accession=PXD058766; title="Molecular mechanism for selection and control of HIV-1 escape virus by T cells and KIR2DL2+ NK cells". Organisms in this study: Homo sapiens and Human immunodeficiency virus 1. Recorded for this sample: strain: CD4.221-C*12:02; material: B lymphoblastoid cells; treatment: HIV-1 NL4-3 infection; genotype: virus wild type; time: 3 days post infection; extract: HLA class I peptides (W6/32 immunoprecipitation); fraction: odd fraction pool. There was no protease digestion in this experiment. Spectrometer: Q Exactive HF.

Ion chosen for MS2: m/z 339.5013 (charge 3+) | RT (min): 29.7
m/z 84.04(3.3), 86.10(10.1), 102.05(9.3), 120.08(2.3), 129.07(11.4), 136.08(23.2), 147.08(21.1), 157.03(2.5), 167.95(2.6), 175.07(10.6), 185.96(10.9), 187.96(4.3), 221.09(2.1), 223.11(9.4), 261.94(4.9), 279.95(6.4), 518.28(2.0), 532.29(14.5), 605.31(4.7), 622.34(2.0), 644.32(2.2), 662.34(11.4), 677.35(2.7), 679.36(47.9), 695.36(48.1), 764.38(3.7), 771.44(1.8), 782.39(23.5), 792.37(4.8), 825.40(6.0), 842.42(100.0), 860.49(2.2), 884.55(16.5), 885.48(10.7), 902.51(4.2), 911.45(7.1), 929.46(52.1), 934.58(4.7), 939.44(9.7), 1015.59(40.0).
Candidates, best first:
1) SSYGSGRRF (99%)
Mods: none
Elemental formula: C43H65N15O14
Precursor error: -1.4 ppm
Explained intensity: 53%
Cleavages seen: 4 of 8
Order taken from the database: S5-F9
Explained peaks: immonium F = 120.08, immonium Y = 136.08, a2 = 147.08, b2 = 175.07, int YG = 221.09, y4-NH3 = 518.28, y5-NH3 = 605.31, y5 = 622.34, y6-NH3 = 662.34, y6 = 679.36, y7-NH3 = 825.40, y7 = 842.42, y8-H2O = 911.45, y8 = 929.46